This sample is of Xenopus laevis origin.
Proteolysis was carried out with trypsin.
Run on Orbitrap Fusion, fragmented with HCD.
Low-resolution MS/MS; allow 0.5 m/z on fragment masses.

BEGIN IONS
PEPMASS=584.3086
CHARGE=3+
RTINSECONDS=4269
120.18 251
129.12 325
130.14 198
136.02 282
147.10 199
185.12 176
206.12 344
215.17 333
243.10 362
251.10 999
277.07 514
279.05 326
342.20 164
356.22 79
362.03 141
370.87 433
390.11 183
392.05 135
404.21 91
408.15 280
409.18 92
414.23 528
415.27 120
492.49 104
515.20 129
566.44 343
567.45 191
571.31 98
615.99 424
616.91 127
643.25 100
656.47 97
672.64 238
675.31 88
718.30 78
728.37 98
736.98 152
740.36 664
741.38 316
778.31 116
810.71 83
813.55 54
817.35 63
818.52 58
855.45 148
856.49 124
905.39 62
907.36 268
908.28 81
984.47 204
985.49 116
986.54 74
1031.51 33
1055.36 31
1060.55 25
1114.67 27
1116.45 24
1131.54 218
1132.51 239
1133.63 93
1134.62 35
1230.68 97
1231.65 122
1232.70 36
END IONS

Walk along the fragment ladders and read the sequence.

The 3+ precursor ion, m/z 584.3086, has neutral mass 1749.904 Da.

Reading the y ions from the C-terminus, with water plus a proton (19.018) as the start:
y1 147.10: +128.08 = K/Q
y? 414.23: +267.13 = a gap that this step does not resolve
y? 515.20: +100.97 = T
y? 643.25: +128.05 = K/Q
y? 740.36: +97.11 = P
y? 855.45: +115.09 = D
y? 984.47: +129.02 = E
y? 1131.54: +147.07 = F
y? 1230.68: +99.14 = V
Subtracting the last y ion from MH+: 520.23 = a gap that this step does not resolve

b ladder (N-terminus first), start = proton (1.007):
b2 279.05: +278.04 = possibly D + Y, or F + M, or M + M(+15.99) (order not shown)
b3 408.15: +129.10 = E

Given the precursor mass, the b ion at 408.15 and the y ion at 1230.68 break bonds that are 113.09 apart: L/I

Combined: <gap 278.04>ELVFEDP(K/Q)T<gap 267.13>(K/Q). These steps give only the mass of each gap. L is written for L/I.

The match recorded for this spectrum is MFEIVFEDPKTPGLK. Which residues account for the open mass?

MF accounts for the 278.04 gap (calc. 278.109).
PGL accounts for the 267.13 gap (calc. 267.158).
Its calculated mass is 1749.901 Da, and the precursor gives 1749.904.

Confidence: 0.99
Fragment annotation: 129.12 y1-H2O; 147.10 y1; 243.10 y2-NH3; 251.10 a2; 279.05 b2; 370.87 y7²⁺; 390.11 b3-H2O; 408.15 b3; 409.18 b3 13C; 414.23 y4; 415.27 y4 13C; 515.20 y5; 566.44 y10²⁺; 615.99 y11²⁺; 643.25 y6; 672.64 y12²⁺; 718.30 b12²⁺; 728.37 y13-NH3²⁺ or y13-H2O²⁺; 736.98 y13²⁺; 740.36 y7; 741.38 y7 13C; 810.71 y14²⁺; 855.45 y8; 984.47 y9; 985.49 y9 13C; 1131.54 y10; 1230.68 y11